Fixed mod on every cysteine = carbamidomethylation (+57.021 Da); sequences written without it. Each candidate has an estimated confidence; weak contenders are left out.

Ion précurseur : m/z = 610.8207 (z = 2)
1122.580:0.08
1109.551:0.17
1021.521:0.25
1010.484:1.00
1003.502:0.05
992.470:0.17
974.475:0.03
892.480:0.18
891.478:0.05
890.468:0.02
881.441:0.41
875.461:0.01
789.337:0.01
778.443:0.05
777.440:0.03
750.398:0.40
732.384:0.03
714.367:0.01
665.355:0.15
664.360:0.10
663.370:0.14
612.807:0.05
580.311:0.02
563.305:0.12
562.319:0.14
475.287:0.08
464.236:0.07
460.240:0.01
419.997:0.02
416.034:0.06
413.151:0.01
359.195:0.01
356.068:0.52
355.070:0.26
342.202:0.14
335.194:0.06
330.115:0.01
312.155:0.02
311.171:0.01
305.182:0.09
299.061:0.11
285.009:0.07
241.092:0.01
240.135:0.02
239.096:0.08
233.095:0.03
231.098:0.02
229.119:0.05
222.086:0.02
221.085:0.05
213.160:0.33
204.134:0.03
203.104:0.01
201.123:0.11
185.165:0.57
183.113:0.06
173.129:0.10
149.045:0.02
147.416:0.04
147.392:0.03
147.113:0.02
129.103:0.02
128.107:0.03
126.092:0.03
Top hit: VTENLTVESTK
ID confidence: high, 90%
Monoisotopic mass: 1219.6296 Da
Share of listed intensity explained: 11%
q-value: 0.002
From protein: Maternal protein tudor-like isoform X1 (LOC113498000, A0A7E5VZE7)
Position in protein: 2284-2294
Species: Trichoplusia ni
Order not shown by the fragments: V1-T2, S9-T10
Fragment matches:
y1 147.113
y3 335.194
y4 464.236
y5 563.305
y6 664.360
y7 777.440
y8 891.478
b2 201.123
y1-H2O 129.103
y9-NH3 1003.502
b2-H2O 183.113
b3-H2O 312.155
a2 173.129

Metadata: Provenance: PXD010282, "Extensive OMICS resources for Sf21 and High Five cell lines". Species in the dataset: Spodoptera frugiperda and Trichoplusia ni. The sample: strain: High Five; material: cells; extract: tryptic peptides, high pH reversed-phase prefractionated; method: MaxQuant Andromeda peak list, HCD FTMS. Peptides were produced with trypsin as the protease. Fragment m/z values are singly charged equivalents where a charge could be assigned, and as recorded otherwise.